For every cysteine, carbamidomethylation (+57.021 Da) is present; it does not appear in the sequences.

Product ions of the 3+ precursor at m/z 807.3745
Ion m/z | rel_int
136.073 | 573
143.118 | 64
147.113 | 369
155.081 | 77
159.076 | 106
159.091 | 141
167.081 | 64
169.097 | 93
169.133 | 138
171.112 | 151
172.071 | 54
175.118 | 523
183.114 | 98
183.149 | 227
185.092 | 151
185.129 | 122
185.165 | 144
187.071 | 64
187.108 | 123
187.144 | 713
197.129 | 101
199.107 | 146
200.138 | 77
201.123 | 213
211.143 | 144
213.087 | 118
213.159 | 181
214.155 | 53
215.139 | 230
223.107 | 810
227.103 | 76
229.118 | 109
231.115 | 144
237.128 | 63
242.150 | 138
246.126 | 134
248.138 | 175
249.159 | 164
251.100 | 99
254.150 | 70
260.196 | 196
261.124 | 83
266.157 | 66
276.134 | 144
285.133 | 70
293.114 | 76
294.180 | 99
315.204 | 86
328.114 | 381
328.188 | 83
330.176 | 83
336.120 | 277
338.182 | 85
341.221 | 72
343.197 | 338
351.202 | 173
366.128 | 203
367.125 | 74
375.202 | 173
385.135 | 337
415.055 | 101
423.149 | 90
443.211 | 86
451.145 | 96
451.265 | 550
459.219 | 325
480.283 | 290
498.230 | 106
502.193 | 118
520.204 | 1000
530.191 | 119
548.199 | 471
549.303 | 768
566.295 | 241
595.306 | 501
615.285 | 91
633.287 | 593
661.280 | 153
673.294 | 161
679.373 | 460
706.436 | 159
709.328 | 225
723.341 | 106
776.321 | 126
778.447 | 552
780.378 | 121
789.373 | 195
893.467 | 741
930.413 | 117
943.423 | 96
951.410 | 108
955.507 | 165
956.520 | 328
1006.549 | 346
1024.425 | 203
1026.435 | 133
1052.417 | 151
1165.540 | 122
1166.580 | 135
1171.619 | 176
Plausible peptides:
1. SYDATTHFETTCLDVLDIYR (secure, 99%)
Elemental formula: C106H158N26O37S
Monoisotopic mass: 2419.1002 Da
From protein: Rab GDP dissociation inhibitor (g.27128, A0A1B6GUM8)
Measured neutral mass: 2419.102 Da
Peak annotations: imm(Y) (136.07) | y1 (175.12) | a2 (223.11) | b2 (251.10) | internal LDV (328.19) | y2 (338.18) | b3 (366.13) | internal DVLD (443.21) | y3 (451.27) | b5-H2O (520.20) | y4 (566.30) | y5 (679.37) | b7 (776.32) | y6 (778.45) | y7 (893.47) | y8 (1006.55) | b9 (1052.42) | y9 (1166.58)

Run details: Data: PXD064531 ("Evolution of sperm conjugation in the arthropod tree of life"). Sample details: organism: Cuerna striata; material: spermatostyles (pooled from several males); extract: SDS-PAGE gel slice, in-gel tryptic digest; fraction: gel slice 2. Proteolysis: trypsin. MS instrument: Orbitrap Fusion Lumos.